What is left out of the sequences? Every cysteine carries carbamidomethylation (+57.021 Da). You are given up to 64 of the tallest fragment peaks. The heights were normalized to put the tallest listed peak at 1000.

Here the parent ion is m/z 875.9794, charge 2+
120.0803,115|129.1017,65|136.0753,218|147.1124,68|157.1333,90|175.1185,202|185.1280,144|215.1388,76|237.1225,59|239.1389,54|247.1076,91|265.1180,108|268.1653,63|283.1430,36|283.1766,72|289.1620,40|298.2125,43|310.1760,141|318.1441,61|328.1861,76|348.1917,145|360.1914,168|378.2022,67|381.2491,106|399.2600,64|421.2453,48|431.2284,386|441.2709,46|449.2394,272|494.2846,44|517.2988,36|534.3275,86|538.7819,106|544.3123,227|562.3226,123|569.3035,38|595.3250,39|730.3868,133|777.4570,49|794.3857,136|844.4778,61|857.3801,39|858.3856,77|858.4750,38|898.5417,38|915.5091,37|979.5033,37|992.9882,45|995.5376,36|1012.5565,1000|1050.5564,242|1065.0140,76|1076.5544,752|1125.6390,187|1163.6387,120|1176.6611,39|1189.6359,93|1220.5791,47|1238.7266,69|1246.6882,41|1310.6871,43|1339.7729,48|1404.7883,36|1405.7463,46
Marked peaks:
* 175.1185 = y1 +R
* 794.3857 = y6
* 979.5033 = y8 +GK
* 1076.5544 = y9 +P
* 538.7819 = y9(2+)
* 1189.6359 = y10 +L
* 595.3250 = y10(2+)
* 185.1280 = b2 +AI
* 348.1917 = b3 +Y
* 449.2394 = b4 +T
* 562.3226 = b5 +L
* 730.3868 = y6-CH4SO
* 915.5091 = y8-CH4SO
* 1012.5565 = y9-CH4SO
* 1125.6390 = y10-CH4SO
* 1238.7266 = y11-CH4SO
* 1339.7729 = y12-CH4SO
* 431.2284 = b4-H2O
* 544.3123 = b5-H2O
* 157.1333 = a2
* 421.2453 = a4
* 534.3275 = a5
* 215.1388 = internal TL
* 237.1225 = internal YT-CO
* 247.1076 = internal YT-H2O
* 265.1180 = internal YT
* 268.1653 = internal LPG
* 283.1766 = internal PGK
* 360.1914 = internal IYT-H2O
* 378.2022 = internal IYT
* 381.2491 = internal LLPG
* 120.0803 = immonium F
* 136.0753 = immonium Y
Best hit: AIYTLLPGKPFM[Oxidation]IDR (very high, 99%)
Molecular formula: C82H131N19O21S
Calculated mass: 1749.9488 Da
Precursor mass error: -2.6 ppm
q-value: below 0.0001
Precursor neutral mass: 1749.944 Da
Stretches of unproven order: A1-I2, G8-K9, P10-D14

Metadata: The sample was sourced from Prevotella intermedia ATCC 25611 = DSM 20706. The sample: strain: ATCC 25611; medium: brain-heart infusion and tryptic soy broth with hemin, vitamin K and cysteine; time: 24 h growth. The sample was digested using trypsin. MS used: Orbitrap Fusion Lumos.